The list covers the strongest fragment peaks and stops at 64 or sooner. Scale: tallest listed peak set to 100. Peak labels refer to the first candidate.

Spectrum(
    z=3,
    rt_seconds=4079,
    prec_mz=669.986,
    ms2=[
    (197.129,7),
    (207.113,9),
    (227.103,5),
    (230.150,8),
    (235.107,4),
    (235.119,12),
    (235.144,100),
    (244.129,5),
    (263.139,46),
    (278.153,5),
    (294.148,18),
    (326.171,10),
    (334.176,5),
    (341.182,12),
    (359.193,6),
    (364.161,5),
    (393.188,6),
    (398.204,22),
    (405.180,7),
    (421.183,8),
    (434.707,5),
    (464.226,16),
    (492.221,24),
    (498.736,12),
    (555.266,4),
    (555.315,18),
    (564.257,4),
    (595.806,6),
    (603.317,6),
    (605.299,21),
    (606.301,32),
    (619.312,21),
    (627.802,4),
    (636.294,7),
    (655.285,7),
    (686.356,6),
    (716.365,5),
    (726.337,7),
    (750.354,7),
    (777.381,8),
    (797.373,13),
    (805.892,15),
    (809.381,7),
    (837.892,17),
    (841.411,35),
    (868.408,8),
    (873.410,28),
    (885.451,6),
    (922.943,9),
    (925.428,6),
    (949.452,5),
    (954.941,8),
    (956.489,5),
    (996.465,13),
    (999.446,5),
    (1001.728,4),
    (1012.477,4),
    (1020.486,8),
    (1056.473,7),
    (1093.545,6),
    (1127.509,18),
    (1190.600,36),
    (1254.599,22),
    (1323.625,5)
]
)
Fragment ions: y2 = 294.148, y5 = 619.312, y6 = 750.354, y8 = 949.452, y9 = 1020.486, y11 = 1254.599, y11++ = 627.802, y14++ = 809.381, y15++ = 837.892, y16++ = 873.410, y17++ = 954.941, b2 = 263.139, b3 = 334.176, y2-CH4SO = 230.150, y3-CH4SO = 359.193, y3-H2O = 405.180, y5-CH4SO = 555.315, y6-CH4SO = 686.356, y8-CH4SO = 885.451, y9-CH4SO = 956.489, y10-CH4SO = 1093.545, y11-CH4SO = 1190.600, y11-CH4SO++ = 595.806, y14-CH4SO++ = 777.381, y15-CH4SO++ = 805.892, y16-CH4SO++ = 841.411, y17-CH4SO++ = 922.943, a2 = 235.144, PVE internal = 326.171, PEH internal = 364.161, GPEH internal = 421.183, PHAAQM internal = 636.294
Shortlist:
1) VYAGPEHPHAAQMPVEM(+15.99)K	moderate, 75%
2) VYAGPEHPHAAQM(+15.99)PVEMK	very low, 25%
Localization is not certain.
From protein: Large ribosomal subunit protein uL13 (rplM, Q8KBK4)
Protein positions: 130-147
Species: Chlorobaculum tepidum

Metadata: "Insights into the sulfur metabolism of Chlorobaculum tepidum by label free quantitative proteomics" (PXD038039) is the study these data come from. Species of origin: Chlorobaculum tepidum TLS. Sample details: material: whole cell lysate; time: 40 hours post incubation. Digested with trypsin. Fragmentation = HCD.